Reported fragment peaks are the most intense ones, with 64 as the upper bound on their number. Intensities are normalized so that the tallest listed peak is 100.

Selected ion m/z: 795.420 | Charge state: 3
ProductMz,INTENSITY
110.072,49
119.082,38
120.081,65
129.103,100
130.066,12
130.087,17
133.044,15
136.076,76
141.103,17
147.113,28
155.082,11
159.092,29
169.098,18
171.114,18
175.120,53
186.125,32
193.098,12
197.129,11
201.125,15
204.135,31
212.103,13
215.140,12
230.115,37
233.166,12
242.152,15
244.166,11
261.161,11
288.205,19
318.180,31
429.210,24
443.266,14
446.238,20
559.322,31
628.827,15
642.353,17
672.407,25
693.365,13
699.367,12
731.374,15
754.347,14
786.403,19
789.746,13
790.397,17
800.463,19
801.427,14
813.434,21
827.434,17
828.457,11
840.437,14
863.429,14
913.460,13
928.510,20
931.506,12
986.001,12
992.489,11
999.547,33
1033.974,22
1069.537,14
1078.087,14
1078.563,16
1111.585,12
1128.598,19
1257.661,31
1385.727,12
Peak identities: 129.103 (y1-H2O), 130.087 (y1-NH3), 147.113 (y1), 159.092 (Imm-W), 171.114 (int. LG), 186.125 (y2-H2O), 204.135 (y2), 212.103 (b2-H2O), 230.115 (b2), 242.152 (int. QL), 318.180 (y3), 429.210 (y4-NH3), 446.238 (y4), 559.322 (y5), 628.827 (b10^2+), 642.353 (b5), 672.407 (y6), 693.365 (y12^2+), 699.367 (b6), 786.403 (y13^2+), 789.746 (parent-NH3^3+), 800.463 (y7), 813.434 (b7), 863.429 (y15-NH3^2+), 913.460 (b15^2+), 928.510 (y8), 999.547 (y9), 1069.537 (y18-NH3^2+), 1078.087 (y18^2+), 1111.585 (y10-NH3), 1128.598 (y10), 1257.661 (y11), 1385.727 (y12)
Possible peptides:
* TQK[Carbamidomethyl]NLGNWKEEAQQLLQNGK (prob. 70%)

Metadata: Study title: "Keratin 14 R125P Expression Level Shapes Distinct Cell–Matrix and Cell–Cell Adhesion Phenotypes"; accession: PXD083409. Material from Homo sapiens was analysed. Experimental condition: material: integrin adhesion complexes from keratinocytes; time: 72 h culture; extract: DTBP-crosslinked integrin adhesion complex isolation, in-gel trypsin digestion. Digested with trypsin. The mass spectrometer was Q Exactive HF.